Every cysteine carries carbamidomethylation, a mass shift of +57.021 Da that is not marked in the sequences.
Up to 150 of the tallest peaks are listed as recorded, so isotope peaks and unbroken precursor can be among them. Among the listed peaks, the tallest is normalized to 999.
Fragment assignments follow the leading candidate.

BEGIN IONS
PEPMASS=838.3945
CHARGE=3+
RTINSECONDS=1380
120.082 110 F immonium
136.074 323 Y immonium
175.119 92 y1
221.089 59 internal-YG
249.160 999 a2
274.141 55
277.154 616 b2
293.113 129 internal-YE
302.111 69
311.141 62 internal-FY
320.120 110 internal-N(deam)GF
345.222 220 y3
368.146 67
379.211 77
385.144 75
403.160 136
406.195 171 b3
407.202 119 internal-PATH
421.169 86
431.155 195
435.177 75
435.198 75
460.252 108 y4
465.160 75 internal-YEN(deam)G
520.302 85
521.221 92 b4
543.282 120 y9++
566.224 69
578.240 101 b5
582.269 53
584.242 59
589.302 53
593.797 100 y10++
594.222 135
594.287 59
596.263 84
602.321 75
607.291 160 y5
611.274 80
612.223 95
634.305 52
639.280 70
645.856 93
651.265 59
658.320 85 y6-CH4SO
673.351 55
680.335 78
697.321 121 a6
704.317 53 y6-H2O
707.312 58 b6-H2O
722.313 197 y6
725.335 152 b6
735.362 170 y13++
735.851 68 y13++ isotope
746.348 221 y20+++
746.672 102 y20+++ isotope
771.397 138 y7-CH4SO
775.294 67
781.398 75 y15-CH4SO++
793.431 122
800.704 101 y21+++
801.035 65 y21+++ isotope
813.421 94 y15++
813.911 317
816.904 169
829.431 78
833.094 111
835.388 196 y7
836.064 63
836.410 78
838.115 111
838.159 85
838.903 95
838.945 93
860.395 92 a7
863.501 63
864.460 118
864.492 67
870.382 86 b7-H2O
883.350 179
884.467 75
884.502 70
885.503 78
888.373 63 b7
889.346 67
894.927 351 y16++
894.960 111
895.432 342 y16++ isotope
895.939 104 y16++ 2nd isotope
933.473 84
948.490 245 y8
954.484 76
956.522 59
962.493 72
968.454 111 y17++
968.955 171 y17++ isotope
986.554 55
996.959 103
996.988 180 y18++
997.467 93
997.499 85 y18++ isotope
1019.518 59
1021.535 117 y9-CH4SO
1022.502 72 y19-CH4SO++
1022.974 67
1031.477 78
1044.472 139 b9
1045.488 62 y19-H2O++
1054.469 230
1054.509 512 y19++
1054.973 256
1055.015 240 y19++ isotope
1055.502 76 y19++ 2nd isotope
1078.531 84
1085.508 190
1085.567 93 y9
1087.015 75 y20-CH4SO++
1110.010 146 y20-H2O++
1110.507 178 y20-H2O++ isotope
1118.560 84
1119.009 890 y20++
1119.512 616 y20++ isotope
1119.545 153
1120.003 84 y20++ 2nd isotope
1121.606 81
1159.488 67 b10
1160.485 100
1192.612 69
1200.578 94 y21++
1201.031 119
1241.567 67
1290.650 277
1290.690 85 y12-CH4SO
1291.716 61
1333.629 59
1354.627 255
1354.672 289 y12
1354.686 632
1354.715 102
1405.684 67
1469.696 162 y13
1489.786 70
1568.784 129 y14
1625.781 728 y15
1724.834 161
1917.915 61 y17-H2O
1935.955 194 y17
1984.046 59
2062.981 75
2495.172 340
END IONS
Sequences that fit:
  LYEN(deam)GFYGVDPATHLIDM(ox)DAVR - high
Formula: C112H165N27O37S
Calculated monoisotopic mass: 2512.1580 Da
Precursor mass error: +1.4 ppm
Explained intensity: 59%
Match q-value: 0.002
Measured neutral mass: 2512.162 Da

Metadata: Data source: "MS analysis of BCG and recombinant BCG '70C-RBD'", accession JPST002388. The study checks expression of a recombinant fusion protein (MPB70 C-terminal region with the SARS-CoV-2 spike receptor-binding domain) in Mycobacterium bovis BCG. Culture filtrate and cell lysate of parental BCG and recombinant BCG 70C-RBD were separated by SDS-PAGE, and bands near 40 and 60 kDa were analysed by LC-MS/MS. Sample conditions: organism: Mycobacterium bovis BCG; medium: Sauton medium; extract: SDS-PAGE gel band, in-gel trypsin digest. Proteolysis was carried out with trypsin. What were the spectra measured on? TripleTOF 5600.